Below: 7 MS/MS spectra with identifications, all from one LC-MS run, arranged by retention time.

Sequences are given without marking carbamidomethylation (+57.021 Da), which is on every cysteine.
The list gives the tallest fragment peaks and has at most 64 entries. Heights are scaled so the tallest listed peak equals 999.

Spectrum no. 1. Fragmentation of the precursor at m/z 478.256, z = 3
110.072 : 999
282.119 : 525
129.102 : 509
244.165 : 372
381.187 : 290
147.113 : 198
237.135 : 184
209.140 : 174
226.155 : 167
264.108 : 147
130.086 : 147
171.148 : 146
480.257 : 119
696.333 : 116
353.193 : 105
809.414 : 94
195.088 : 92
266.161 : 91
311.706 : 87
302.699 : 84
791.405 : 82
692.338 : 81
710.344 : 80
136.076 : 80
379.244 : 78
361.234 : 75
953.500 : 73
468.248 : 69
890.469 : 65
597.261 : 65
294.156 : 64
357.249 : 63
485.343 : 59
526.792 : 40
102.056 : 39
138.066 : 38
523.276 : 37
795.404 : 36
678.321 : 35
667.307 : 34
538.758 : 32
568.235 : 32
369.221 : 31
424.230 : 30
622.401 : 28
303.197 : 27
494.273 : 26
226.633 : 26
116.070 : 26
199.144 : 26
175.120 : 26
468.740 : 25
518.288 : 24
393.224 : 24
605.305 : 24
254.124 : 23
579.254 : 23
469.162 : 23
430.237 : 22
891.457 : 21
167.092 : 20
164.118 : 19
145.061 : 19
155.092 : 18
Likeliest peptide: SGHVVSEDHKLPK
Reliability: 99%
Also possible: none close
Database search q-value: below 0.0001
Species: Dreissena polymorpha
Precursor neutral mass: 1431.746 Da
Labelled peaks: 102.056: E immonium, 110.072: H immonium, 129.102: y1-H2O, 130.086: y1-NH3, 145.061: b2, 147.113: y1, 167.092: internal-GH-CO, 171.148: internal-VV-CO, 195.088: internal-GH, 199.144: internal-VV, 209.140: internal-HV-CO, 226.155: y2-H2O, 237.135: internal-HV, 244.165: y2, 254.124: a3, 264.108: b3-H2O, 266.161: internal-HK, 282.119: b3, 294.156: internal-GHV, 311.706: y5++, 353.193: a4, 357.249: y3, 369.221: y6++, 379.244: internal-HKL, 381.187: b4, 393.224: internal-GHVV, 430.237: y11+++, 468.248: y8-H2O++, 468.740: y8-NH3++, 480.257: b5, 485.343: y4, 494.273: internal-DHKL, 526.792: y9++, 538.758: b10++, 622.401: y5, 678.321: b7-H2O, 696.333: b7, 953.500: y8

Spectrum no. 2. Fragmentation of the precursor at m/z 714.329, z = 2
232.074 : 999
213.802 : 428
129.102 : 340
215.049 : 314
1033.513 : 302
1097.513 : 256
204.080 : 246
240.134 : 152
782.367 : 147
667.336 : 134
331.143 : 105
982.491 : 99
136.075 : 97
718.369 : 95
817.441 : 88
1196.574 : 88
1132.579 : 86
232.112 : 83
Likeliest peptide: ACVDTVDSGKM(ox)TK
Reliability: 90%
Also possible: none close
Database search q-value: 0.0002
Species: Dreissena polymorpha
Precursor neutral mass: 1426.643 Da
Labelled peaks: 129.102: y1-H2O, 204.080: a2, 232.074: b2, 331.143: b3, 667.336: y6, 718.369: y7-CH4SO, 782.367: y7, 817.441: y8-CH4SO, 982.491: y9, 1033.513: y10-CH4SO, 1097.513: y10, 1132.579: y11-CH4SO, 1196.574: y11

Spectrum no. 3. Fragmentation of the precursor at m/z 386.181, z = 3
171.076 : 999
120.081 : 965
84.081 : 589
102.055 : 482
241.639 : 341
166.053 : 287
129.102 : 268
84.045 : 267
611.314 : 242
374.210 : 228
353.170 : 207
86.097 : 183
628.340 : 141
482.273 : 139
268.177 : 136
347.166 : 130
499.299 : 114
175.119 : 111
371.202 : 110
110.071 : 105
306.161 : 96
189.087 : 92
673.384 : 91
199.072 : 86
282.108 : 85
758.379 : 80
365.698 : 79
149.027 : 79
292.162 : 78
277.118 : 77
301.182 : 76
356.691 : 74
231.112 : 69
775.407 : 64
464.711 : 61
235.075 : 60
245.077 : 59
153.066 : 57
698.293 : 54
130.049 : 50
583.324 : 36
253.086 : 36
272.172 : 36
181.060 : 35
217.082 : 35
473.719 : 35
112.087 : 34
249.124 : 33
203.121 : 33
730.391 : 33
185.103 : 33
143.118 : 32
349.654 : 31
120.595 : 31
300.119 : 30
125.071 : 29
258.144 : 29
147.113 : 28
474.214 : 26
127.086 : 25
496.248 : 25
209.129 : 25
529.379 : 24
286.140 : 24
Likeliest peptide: KRVDEFESM(ox)
Reliability: 99%
Also possible: none close
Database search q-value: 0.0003
Species: Dreissena polymorpha
Precursor neutral mass: 1155.521 Da
Labelled peaks: 84.045: E-H2O immonium, 84.081: K-NH3 immonium, 102.055: E immonium, 112.087: R-NH3 immonium, 120.081: F immonium, 166.053: y1, 189.087: y2-CH4SO, 235.075: y2-H2O, 241.639: b4-NH3++, 253.086: y2, 268.177: b2-NH3, 306.161: b5-NH3++, 371.202: internal-RVD, 482.273: b4-NH3, 496.248: b8++, 499.299: b4, 611.314: b5-NH3, 628.340: b5, 758.379: b6-NH3, 775.407: b6

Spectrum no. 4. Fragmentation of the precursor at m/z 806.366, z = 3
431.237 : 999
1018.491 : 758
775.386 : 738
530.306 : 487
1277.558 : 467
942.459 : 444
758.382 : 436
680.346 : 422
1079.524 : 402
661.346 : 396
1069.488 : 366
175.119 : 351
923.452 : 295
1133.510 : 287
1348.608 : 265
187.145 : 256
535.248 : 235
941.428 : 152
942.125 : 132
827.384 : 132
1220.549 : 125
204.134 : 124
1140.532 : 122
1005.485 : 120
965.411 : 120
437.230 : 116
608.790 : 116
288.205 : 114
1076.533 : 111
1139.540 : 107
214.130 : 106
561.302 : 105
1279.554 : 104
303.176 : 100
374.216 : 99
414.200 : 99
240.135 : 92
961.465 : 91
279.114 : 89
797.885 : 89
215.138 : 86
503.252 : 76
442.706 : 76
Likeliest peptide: RGPPSGQM(ox)GGQAGSDGWNMVGAQR
Reliability: 99%
Also possible: none close
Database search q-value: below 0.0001
Species: Dreissena polymorpha
Precursor neutral mass: 2416.076 Da
Labelled peaks: 175.119: y1, 214.130: b2, 303.176: y2, 374.216: y3, 414.200: b8++, 431.237: y4, 442.706: b9++, 530.306: y5, 535.248: b11++, 661.346: y6, 680.346: b7, 775.386: y7, 827.384: b8, 941.428: b10, 961.465: y8, 1005.485: b11-CH4SO, 1018.491: y9, 1069.488: b11, 1133.510: y10, 1140.532: b12, 1220.549: y11, 1277.558: y12, 1348.608: y13

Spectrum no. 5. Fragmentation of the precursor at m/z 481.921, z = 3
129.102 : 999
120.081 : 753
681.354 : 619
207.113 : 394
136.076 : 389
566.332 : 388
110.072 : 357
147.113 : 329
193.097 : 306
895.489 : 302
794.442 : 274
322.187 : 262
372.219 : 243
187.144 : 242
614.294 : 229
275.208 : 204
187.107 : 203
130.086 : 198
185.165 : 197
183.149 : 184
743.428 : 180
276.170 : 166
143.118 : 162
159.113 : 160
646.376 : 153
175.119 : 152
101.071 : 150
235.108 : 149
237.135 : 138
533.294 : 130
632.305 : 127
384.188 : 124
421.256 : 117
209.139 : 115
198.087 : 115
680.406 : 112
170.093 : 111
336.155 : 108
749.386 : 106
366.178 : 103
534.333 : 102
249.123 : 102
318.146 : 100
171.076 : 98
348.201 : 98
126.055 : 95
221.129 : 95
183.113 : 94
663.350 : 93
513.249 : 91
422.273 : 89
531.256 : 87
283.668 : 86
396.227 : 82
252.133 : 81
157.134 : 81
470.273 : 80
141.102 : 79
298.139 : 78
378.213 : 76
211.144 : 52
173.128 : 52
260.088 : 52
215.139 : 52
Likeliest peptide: QSVSFTLDGSFKK
Reliability: 99%
Also possible: none close
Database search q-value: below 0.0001
Precursor neutral mass: 1442.741 Da
Labelled peaks: 101.071: a1, 120.081: F immonium, 129.102: y1-H2O, 130.086: y1-NH3, 147.113: y1, 198.087: b2-H2O, 260.088: internal-DGS, 275.208: y2, 283.668: y5++, 298.139: b3-NH3, 318.146: internal-SFT-H2O, 336.155: internal-SFT, 384.188: b4-H2O, 422.273: y3, 531.256: b5-H2O, 566.332: y5, 632.305: b6-H2O, 663.350: y6-H2O, 681.354: y6, 794.442: y7, 895.489: y8

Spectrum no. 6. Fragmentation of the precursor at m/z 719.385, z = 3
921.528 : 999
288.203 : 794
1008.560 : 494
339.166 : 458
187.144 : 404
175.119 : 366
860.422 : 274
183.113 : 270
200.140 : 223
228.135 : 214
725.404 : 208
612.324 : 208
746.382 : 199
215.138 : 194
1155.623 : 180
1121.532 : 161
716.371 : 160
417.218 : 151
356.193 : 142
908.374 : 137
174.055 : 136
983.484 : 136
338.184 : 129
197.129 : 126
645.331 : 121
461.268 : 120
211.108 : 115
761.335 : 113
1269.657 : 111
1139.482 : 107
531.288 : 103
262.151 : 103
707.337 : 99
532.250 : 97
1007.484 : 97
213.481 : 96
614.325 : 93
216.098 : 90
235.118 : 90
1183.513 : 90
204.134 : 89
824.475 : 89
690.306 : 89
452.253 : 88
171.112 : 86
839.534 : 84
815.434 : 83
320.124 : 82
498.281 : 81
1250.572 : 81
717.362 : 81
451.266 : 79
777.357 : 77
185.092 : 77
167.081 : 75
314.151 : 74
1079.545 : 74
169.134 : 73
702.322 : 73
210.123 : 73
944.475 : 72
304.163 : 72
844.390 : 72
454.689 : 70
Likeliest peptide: QVQLYGPTNFSPVINHVSR
Reliability: 90%
Also possible: none close
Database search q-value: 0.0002
Species: Dreissena polymorpha
Precursor neutral mass: 2155.133 Da
Labelled peaks: 167.081: internal-SP-H2O, 169.134: internal-PV-CO, 175.119: y1, 185.092: internal-SP, 197.129: internal-PV, 200.140: a2, 210.123: b2-H2O, 211.108: b2-NH3, 216.098: internal-TN, 228.135: b2, 262.151: y2, 338.184: b3-H2O, 339.166: b3-NH3, 356.193: b3, 451.266: b4-H2O, 452.253: b4-NH3, 461.268: y8++, 498.281: y4, 612.324: y5, 614.325: b5-H2O, 725.404: y6, 824.475: y7, 921.528: y8, 1008.560: y9, 1155.623: y10, 1269.657: y11

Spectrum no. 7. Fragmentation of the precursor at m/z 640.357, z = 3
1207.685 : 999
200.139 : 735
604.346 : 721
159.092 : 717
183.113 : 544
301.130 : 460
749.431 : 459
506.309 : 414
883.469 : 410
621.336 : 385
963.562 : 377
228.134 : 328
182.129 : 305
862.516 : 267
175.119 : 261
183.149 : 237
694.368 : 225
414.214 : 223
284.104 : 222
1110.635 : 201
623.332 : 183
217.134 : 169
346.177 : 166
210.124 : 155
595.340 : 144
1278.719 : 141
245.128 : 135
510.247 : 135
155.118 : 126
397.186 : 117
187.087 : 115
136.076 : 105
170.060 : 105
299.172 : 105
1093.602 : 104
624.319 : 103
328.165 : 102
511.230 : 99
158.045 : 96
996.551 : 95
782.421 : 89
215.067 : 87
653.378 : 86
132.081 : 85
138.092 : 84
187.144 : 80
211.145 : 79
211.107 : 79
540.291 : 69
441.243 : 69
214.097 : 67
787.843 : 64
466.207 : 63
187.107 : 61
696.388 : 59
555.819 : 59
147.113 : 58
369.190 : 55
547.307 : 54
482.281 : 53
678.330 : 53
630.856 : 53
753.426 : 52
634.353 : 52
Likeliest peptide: QVWNLAPFTIKDFAIR
Reliability: 99%
Also possible: none close
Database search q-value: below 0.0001
Species: Dreissena polymorpha
Precursor neutral mass: 1918.049 Da
Labelled peaks: 159.092: W immonium, 175.119: y1, 200.139: a2, 210.124: b2-H2O, 211.107: b2-NH3, 217.134: internal-PF-CO, 228.134: b2, 245.128: internal-PF, 299.172: internal-NLA, 301.130: internal-WN, 328.165: internal-PFT-H2O, 346.177: internal-PFT, 397.186: b3-NH3, 414.214: b3, 482.281: y8++, 506.309: y4, 510.247: b4-H2O, 511.230: b4-NH3, 547.307: y9-NH3++, 555.819: y9++, 595.340: y10-H2O++, 604.346: y10++, 621.336: y5, 623.332: b5-H2O, 624.319: b5-NH3, 630.856: y11-H2O++, 634.353: precursor-H2O+++, 694.368: b6-H2O, 749.431: y6, 753.426: y13++, 862.516: y7, 963.562: y8, 1093.602: y9-NH3, 1110.635: y9, 1207.685: y10, 1278.719: y11

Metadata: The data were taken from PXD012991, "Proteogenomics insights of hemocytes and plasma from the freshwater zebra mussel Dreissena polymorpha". The material is from Dreissena polymorpha. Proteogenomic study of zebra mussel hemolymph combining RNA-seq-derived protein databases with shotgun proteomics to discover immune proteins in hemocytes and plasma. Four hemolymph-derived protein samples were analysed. Protein digestion was performed with trypsin. The experiment used Q Exactive as its mass spectrometer.